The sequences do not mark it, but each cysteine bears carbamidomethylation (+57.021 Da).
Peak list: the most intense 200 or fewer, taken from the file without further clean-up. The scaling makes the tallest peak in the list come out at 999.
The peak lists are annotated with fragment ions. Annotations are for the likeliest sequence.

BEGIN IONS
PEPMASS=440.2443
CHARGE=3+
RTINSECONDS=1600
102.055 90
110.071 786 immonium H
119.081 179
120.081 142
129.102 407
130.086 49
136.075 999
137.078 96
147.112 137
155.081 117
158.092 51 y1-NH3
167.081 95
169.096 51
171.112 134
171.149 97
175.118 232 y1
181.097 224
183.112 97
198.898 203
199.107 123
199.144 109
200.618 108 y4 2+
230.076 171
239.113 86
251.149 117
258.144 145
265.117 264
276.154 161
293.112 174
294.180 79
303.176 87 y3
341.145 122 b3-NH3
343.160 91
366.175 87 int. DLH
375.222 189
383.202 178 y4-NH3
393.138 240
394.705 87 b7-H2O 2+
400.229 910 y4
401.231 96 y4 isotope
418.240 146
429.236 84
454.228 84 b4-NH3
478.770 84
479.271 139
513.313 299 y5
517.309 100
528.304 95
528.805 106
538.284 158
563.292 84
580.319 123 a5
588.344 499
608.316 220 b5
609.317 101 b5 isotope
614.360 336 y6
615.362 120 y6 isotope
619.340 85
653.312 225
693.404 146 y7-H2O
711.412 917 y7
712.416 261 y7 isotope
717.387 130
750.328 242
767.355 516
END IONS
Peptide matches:
* KNDLHPTLPAGR [very strong, 99%]
PTMs: none; Molecular formula: C57H95N19O17; Error: -3.2 ppm; Protein: Cell cycle control protein 50A (TMEM30A, Q17QL5); Order taken from the database: K1-H5, A10-G11
Likely co-fragmented peptide: INDYVEK/2 at m/z 440.72, with 147.11 is y1 | 276.15 is y2 | 343.16 is b3 | 375.22 is y3 | 538.28 is y4 | 653.31 is y5 | 767.36 is y6

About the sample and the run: In terms of species, the sample is from Bos taurus. The study asks how infection with the parasite Theileria annulata changes the protein cargo of extracellular vesicles released by host cells. EV were isolated from a bovine lymphosarcoma cell line (BL20) and the same line infected in vitro with T. annulata (TBL20), with six biological replicates each, and compared by label-free proteomics. Recorded for this sample: strain: TBL20 (BL20 infected with Theileria annulata Hissar); material: extracellular vesicles from culture supernatant; treatment: Theileria annulata infection; time: 12 hours conditioning; medium: RPMI with 20% EV-depleted fetal calf serum; extract: ultracentrifugation EV pellet, tryptic digest. Cleavage enzyme: trypsin. The instrument used was Q Exactive.